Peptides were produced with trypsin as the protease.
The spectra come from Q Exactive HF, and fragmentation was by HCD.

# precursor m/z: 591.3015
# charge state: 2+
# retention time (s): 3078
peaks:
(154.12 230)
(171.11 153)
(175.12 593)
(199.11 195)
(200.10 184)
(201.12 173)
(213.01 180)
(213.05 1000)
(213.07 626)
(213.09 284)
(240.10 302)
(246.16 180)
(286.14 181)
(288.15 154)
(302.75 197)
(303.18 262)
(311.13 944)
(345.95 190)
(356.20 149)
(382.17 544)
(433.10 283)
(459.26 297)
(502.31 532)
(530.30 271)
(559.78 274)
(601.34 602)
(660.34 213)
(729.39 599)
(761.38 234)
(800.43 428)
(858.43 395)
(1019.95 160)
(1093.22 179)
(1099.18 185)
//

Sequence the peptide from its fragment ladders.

For the precursor at m/z 591.3015 in charge state 2+, the neutral mass is 1180.588 Da.

y-ion series, C-terminus onward, starting at 19.018 (water plus a proton):
y1 175.12: +156.10 = R
y2 246.16: +71.04 = A
y3 303.18: +57.02 = G
y5 459.26: +156.08 = a gap consistent with G + V
y6 530.30: +71.04 = A
y7 601.34: +71.04 = A
y8 729.39: +128.05 = Q
y9 800.43: +71.04 = A
Remaining mass between the last y ion and MH+: 381.17 = a stretch of undetermined residues

b series (read from the N-terminus; start 1.007, a proton):
b? 240.10: +239.09 = a stretch of undetermined residues
b? 311.13: +71.03 = A
b? 382.17: +71.04 = A

These singly charged ions give only part of the sequence: <239.09>AAAQAA<156.08>GAR.

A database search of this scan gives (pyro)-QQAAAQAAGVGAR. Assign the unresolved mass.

239.09: (pyro)-QQ, 239.091 by calculation
156.08: GV, 156.090 by calculation
Whole peptide: calculated 1180.595 Da, measured 1180.588.

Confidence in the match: very high
Fragment ions:
175.12	y1
246.16	y2
303.18	y3
459.26	y5
530.30	y6
601.34	y7
729.39	y8
800.43	y9
240.10	b2
311.13	b3
382.17	b4
200.10	internal-QA